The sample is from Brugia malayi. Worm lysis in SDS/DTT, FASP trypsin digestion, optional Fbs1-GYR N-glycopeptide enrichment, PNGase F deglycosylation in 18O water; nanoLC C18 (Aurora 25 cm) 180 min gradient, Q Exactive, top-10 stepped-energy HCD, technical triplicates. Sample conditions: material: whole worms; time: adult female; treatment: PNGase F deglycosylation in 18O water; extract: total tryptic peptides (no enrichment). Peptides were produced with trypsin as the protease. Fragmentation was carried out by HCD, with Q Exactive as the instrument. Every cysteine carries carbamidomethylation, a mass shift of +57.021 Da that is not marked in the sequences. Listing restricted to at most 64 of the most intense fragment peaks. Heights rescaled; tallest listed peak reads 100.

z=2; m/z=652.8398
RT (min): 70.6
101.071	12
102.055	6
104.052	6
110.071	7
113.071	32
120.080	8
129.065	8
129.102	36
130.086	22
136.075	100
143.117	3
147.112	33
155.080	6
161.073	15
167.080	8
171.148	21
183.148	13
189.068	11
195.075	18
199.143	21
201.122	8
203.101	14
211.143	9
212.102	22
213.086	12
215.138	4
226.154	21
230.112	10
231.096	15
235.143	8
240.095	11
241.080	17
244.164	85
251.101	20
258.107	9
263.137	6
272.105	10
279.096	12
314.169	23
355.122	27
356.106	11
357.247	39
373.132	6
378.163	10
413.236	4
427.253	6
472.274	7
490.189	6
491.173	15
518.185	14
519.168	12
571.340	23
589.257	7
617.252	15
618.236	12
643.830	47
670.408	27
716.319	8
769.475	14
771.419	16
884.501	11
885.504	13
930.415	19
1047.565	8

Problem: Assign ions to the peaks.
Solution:
147.112 → y1
244.164 → y2
357.247 → y3
472.274 → y4
571.340 → y5
670.408 → y6
769.475 → y7
1047.565 → y9
258.107 → b2
373.132 → b3
129.102 → y1-H2O
130.086 → y1-NH3
226.154 → y2-H2O
240.095 → b2-H2O
241.080 → b2-NH3
355.122 → b3-H2O
356.106 → b3-NH3
518.185 → b4-H2O
519.168 → b4-NH3
617.252 → b5-H2O
618.236 → b5-NH3
716.319 → b6-H2O
930.415 → b8-H2O
101.071 → a1
230.112 → a2
643.830 → parent-H2O++
171.148 → VV-CO internal
183.148 → IP-CO internal
199.143 → VV internal
211.143 → IP internal
235.143 → YV-CO internal
251.101 → DY-CO internal
263.137 → YV internal
279.096 → DY internal
314.169 → VVD internal
378.163 → DYV internal
413.236 → VVVD internal
427.253 → VVDI internal
102.055 → imm E
136.075 → imm Y

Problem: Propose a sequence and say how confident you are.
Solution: QEDYVVVDIPK (confidence 99%)

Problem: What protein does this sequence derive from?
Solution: BMA-MEV-1 (bma-mev-1, A0A0K0JJQ0), residues 177 to 187.

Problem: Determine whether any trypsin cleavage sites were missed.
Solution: Count: 0.

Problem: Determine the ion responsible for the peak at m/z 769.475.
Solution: m/z 769.475 is y7: the last 7 residues (VVVDIPK), charge 1+.